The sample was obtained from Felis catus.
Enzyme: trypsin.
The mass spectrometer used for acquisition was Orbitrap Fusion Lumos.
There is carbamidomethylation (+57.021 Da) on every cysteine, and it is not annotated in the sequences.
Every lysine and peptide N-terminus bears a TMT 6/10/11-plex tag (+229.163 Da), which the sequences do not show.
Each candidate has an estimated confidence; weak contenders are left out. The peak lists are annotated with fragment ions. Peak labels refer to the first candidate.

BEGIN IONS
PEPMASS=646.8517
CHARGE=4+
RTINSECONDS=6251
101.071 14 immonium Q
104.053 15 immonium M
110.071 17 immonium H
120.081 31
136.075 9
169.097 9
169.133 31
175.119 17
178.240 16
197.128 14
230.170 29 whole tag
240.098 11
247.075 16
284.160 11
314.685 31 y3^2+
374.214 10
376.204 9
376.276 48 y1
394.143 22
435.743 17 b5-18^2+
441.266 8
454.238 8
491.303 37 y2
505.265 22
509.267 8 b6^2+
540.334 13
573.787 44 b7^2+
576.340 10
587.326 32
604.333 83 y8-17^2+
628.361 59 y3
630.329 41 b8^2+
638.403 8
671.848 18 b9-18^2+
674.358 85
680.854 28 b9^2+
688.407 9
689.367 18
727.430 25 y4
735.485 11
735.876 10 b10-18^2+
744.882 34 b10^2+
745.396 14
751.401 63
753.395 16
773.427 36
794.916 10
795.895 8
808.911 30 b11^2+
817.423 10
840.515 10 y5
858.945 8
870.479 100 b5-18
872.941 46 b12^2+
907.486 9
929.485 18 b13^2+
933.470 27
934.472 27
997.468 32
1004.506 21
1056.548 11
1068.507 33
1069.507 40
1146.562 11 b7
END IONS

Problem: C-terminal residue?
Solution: The residue is lysine (K).

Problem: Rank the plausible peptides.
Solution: LREEMEEITQQQLVHDK (confidence 99%)

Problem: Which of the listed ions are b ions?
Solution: b6, b7, b8, b9, b10, b11, b12 and b13.